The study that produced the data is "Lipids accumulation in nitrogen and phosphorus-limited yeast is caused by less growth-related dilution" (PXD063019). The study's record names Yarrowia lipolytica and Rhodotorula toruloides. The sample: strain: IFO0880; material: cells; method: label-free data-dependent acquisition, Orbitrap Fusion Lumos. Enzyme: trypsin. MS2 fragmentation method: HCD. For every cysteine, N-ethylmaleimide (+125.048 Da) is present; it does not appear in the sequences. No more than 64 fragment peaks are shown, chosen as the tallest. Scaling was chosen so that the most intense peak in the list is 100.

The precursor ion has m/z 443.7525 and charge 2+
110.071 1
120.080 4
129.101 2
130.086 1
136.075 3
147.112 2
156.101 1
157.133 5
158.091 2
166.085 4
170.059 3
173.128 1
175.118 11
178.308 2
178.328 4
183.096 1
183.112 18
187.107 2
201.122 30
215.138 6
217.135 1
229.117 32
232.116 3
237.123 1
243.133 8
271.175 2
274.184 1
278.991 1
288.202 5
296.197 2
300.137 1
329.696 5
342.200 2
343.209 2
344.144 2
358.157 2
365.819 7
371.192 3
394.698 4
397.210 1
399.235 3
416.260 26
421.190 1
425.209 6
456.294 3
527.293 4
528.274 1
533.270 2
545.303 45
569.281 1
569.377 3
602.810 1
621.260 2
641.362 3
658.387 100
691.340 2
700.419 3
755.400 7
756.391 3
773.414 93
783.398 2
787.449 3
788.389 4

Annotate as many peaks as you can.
[(658.387, "y5"), (773.414, "y6"), (545.303, "y4"), (229.117, "b2"), (201.122, "a2"), (416.260, "y3"), (175.118, "y1"), (243.133, "internal LE"), (755.400, "y6-H2O"), (215.138, "internal LE-CO"), (329.696, "y5 2+"), (288.202, "y2"), (527.293, "y4-H2O"), (756.391, "y6-NH3"), (641.362, "y5-NH3"), (399.235, "y3-NH3"), (371.192, "internal LEQ"), (342.200, "b3"), (271.175, "y2-NH3"), (158.091, "y1-NH3"), (358.157, "internal DLE"), (528.274, "y4-NH3")]

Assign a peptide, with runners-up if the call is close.
LDLEQLR
Match probability: 0.98

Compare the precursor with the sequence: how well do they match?
The m/z should be 443.7533 in theory, so the error is -1.7 ppm.

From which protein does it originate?
DNA topoisomerase 2-associated protein PAT1 (Rt10032_c19g6162, A0A511KQF2, Rhodotorula toruloides), residues 673 to 679; it is shared, with other genes numbering 7.